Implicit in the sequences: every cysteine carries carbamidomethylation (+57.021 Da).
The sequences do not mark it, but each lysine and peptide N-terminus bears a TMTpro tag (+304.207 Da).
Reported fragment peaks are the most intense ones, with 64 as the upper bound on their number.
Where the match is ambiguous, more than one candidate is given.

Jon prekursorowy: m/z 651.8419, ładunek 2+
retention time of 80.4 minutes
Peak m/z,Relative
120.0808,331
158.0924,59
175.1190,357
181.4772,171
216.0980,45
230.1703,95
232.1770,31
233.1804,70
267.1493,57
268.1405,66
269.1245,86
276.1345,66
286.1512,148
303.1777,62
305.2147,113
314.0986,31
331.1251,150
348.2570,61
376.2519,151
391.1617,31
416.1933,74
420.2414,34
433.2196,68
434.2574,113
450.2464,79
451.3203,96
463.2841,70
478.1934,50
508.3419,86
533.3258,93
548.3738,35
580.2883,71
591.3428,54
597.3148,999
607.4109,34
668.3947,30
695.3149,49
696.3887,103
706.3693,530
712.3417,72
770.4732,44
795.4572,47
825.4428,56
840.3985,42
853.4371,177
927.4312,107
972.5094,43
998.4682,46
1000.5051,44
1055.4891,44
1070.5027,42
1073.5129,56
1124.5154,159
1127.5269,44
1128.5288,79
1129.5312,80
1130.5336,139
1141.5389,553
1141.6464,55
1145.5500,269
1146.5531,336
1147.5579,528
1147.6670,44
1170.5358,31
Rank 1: ASQDFFQR
Confidence: 0.99
Mods: only the fixed ones | Formula: C52[13C]7H88N14[15N]2O17 | Calculated monoisotopic mass: 1301.6689 Da | Mass error: +0.3 ppm | Matched intensity: 51% | Observed mass: 1301.669 Da | Peptide ends: one end was not made by the enzyme | Residues the ladder does not order: none
Peaks accounted for:
ion	m/z
Imm-F	120.0808
y1-NH3	158.0924
y1	175.1190
internal-SQ	216.0980
internal-FQ	276.1345
y2-NH3	286.1512
y2	303.1777
intact tag	305.2147
internal-SQD	331.1251
a1	348.2570
b1	376.2519
internal-QDF	391.1617
y3-NH3	433.2196
y3	450.2464
b2	463.2841
internal-SQDF	478.1934
y4-NH3	580.2883
b3	591.3428
y4	597.3148
y5-NH3	695.3149
b4	706.3693
y5	712.3417
a5	825.4428
y6	840.3985
b5	853.4371
y7	927.4312
a6	972.5094
b6	1000.5051

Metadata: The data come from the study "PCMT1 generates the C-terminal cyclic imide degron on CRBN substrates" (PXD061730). The study covers Homo sapiens and Mus musculus. Sample details: run type: fraction series; material: hippocampus; tmt channels: wild type and Crbn knockout mice (4 each); fraction: 7. Digested with trypsin. MS2 spectra: HCD, acquired on Orbitrap Eclipse.